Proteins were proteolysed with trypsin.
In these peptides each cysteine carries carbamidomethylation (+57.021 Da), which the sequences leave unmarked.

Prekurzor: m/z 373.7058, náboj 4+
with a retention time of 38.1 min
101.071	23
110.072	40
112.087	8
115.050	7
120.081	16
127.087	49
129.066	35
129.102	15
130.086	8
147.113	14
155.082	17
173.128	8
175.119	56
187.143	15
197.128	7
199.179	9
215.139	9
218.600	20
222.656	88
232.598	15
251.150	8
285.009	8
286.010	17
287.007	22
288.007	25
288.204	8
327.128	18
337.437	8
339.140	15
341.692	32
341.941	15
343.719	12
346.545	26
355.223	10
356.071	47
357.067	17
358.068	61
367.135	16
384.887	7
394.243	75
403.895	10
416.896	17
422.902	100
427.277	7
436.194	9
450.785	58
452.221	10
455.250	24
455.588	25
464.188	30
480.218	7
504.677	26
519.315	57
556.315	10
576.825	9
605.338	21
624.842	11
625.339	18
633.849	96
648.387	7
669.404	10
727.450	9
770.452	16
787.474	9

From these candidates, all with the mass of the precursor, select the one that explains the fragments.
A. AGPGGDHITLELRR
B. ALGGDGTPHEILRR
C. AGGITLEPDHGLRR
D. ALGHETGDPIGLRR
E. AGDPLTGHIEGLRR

Candidate A. Looking at matched b and y ions, we get 16 for A, 3 for B, 4 for C, 2 for D and 4 for E.

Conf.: very high
Marked peaks:
m/z 101.071: a2
m/z 110.072: H immonium
m/z 112.087: R-NH3 immonium
m/z 115.050: internal GG
m/z 127.087: internal GP-CO
m/z 129.066: b2
m/z 155.082: internal GP
m/z 175.119: y1
m/z 187.143: internal IT-CO
m/z 197.128: internal IT-H2O
m/z 215.139: internal IT
m/z 222.656: y3 2+
m/z 251.150: internal HI
m/z 327.128: internal PGGD
m/z 341.692: y12 4+
m/z 341.941: y12 4+ isotope
m/z 343.719: y5 2+
m/z 346.545: y8 3+
m/z 367.135: internal GGDH
m/z 384.887: y9 3+
m/z 394.243: y6 2+
m/z 403.895: y10 3+
m/z 422.902: y11 3+
m/z 427.277: y3-NH3
m/z 450.785: y7 2+
m/z 455.250: y12 3+
m/z 455.588: y12 3+ isotope
m/z 464.188: internal PGGDH
m/z 519.315: y8 2+
m/z 556.315: y4-NH3
m/z 576.825: y9 2+
m/z 605.338: y10 2+
m/z 624.842: y11-H2O 2+
m/z 625.339: y11-NH3 2+
m/z 633.849: y11 2+
m/z 669.404: y5-NH3
m/z 770.452: y6-NH3
m/z 787.474: y6